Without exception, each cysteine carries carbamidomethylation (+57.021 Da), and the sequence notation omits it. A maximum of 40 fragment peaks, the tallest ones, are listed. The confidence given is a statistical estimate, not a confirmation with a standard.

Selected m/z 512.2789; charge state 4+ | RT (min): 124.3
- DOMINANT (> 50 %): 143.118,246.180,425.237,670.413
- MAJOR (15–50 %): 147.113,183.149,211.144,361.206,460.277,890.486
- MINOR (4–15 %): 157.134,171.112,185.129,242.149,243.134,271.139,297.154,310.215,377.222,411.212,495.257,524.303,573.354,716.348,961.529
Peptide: GLIESMANGVLAGYPIVDVK
Estimated probability: 90%
Mods: none
Chemical formula: C92H152N22O28S
Calculated monoisotopic mass: 2045.0867 Da
Precursor mass error: -0.1 ppm
Matched intensity: 89%
Source protein: Elongation factor G (fusA, Q8DVV4)
Neutral mass: 2045.086 Da
Order not fixed by the main ion series: G1-L2, I3-L11, G13-Y14
Identified fragments:
* 143.118 = a2
* 147.113 = y1
* 157.134 = internal-LA-CO
* 171.112 = b2
* 183.149 = internal-PI-CO
* 185.129 = internal-LA
* 211.144 = internal-PI
* 242.149 = internal-LAG
* 243.134 = internal-IE
* 246.180 = y2
* 271.139 = internal-NGV
* 361.206 = y3
* 425.237 = internal-PIVD
* 460.277 = y4
* 524.303 = internal-PIVDV
* 573.354 = y5
* 670.413 = y6
* 890.486 = y8
* 961.529 = y9

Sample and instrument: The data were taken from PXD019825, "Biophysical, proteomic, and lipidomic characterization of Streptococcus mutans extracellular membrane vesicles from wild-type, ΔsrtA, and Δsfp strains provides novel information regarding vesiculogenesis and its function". The sample originates from Streptococcus mutans serotype C. Experimental condition: material: cytoplasmic membrane; medium: Terleckyj defined medium; genotype: srtA deletion. Proteolytic enzyme: trypsin. Data were collected on Q Exactive HF.